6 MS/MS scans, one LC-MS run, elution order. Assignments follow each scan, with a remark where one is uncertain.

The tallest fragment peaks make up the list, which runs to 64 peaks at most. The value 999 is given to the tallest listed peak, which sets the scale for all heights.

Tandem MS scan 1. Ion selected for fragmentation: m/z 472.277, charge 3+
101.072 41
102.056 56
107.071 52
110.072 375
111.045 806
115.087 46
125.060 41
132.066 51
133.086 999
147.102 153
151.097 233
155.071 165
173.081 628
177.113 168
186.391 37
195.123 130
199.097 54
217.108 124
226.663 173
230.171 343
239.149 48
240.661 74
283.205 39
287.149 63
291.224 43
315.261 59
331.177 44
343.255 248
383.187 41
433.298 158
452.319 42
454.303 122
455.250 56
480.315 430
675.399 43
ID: unknown
Neutral mass: 1413.809 Da

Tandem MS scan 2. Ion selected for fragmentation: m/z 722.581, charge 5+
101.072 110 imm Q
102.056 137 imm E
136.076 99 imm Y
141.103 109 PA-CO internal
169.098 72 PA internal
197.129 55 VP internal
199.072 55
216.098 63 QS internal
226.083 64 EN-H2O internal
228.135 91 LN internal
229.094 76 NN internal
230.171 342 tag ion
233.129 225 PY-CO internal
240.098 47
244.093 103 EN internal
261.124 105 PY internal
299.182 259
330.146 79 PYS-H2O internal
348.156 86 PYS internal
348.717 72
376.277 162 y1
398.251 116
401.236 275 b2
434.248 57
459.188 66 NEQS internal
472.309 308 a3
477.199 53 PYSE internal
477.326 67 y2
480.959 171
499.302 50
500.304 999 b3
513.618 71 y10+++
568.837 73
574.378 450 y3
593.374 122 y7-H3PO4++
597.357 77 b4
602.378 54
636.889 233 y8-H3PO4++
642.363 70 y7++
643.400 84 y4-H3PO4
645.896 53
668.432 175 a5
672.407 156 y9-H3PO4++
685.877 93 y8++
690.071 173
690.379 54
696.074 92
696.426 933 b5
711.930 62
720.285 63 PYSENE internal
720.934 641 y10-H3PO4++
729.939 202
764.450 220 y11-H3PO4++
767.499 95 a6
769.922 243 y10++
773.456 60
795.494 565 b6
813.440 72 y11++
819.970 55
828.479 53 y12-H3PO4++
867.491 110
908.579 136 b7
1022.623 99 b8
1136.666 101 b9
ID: (+229.16)-GNVPVVLNNPYSENEQSPASGK(+229.16)QS(+79.97)PTK(+229.16)
Match confidence: 98%
Neutral mass: 3607.869 Da
Residues whose order the peaks leave open: G1-N2, P10-Q16, P18-A19, G21-S24

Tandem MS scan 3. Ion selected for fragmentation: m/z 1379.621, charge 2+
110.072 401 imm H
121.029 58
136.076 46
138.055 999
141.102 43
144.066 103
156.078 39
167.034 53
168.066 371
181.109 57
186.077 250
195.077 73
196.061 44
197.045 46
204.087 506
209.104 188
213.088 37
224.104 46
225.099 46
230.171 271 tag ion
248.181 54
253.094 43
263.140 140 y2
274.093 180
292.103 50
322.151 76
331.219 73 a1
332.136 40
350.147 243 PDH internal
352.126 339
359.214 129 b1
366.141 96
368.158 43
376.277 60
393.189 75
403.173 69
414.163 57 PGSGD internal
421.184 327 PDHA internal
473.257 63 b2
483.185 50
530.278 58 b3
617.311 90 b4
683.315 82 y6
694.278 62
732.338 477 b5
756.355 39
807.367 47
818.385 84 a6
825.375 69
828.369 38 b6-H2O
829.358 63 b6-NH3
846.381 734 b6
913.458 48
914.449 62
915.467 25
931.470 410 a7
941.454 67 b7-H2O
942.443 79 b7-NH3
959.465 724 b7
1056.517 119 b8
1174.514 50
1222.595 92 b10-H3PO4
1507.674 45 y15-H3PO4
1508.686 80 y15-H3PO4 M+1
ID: (+229.16)-ENGSDNLPPS(+79.97)PGSGDQTLPDHAPF
Match confidence: 65%
Not ruled out: (+229.16)-ENGSDNLPPSPGSGDQT(+79.97)LPDHAPF (20%); (+229.16)-ENGSDNLPPSPGS(+79.97)GDQTLPDHAPF (15%)
Neutral mass: 2757.227 Da

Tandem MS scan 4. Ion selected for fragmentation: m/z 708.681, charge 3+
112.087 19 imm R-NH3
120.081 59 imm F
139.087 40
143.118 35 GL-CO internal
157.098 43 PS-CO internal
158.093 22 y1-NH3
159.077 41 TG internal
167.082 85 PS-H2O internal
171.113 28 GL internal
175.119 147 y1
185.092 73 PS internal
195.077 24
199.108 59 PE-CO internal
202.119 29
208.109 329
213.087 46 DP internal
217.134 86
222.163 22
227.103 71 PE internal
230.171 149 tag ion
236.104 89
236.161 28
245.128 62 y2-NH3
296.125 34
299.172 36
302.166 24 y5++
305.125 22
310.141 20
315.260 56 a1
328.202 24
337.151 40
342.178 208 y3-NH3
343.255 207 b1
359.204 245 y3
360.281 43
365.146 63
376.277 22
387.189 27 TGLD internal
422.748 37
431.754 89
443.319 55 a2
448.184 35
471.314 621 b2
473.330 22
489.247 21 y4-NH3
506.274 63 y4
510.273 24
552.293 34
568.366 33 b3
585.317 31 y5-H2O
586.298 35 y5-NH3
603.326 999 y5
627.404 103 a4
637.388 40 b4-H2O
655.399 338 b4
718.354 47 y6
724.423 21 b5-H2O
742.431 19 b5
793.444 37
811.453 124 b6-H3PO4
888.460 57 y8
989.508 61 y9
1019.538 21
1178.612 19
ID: (+229.16)-LQPSSS(+79.97)PETGLDPFPSR
Match confidence: 98%
Neutral mass: 2123.021 Da
Residues whose order the peaks leave open: S6-E8, G10-L11, P15-S16

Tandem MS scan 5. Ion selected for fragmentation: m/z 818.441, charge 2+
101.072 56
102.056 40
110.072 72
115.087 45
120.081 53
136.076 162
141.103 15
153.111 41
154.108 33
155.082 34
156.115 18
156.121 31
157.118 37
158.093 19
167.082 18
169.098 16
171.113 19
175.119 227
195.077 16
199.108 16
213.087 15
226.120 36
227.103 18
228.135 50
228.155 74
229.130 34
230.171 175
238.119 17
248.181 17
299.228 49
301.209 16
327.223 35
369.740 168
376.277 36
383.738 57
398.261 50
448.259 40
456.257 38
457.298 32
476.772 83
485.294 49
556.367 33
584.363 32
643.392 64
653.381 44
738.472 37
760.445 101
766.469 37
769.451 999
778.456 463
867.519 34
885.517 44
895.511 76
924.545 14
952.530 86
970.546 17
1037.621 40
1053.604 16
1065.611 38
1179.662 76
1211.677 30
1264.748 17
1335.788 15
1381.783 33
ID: none found
Neutral mass: 1634.867 Da

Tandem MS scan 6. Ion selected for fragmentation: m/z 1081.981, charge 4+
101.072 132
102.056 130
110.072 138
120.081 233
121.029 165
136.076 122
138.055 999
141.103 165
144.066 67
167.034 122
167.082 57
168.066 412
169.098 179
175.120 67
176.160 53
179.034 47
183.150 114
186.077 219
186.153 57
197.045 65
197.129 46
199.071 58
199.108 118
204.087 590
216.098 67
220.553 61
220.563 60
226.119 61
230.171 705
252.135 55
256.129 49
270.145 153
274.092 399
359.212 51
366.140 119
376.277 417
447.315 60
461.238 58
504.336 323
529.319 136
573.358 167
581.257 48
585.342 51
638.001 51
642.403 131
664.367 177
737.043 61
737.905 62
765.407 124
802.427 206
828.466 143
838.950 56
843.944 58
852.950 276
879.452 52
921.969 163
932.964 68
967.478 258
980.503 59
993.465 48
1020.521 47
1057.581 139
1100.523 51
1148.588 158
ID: unidentified
Neutral mass: 4323.895 Da

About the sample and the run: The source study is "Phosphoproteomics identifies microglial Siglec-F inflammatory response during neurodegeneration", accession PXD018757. Origin (species): Mus musculus. The proteins underwent trypsin digestion. Fragmented using HCD.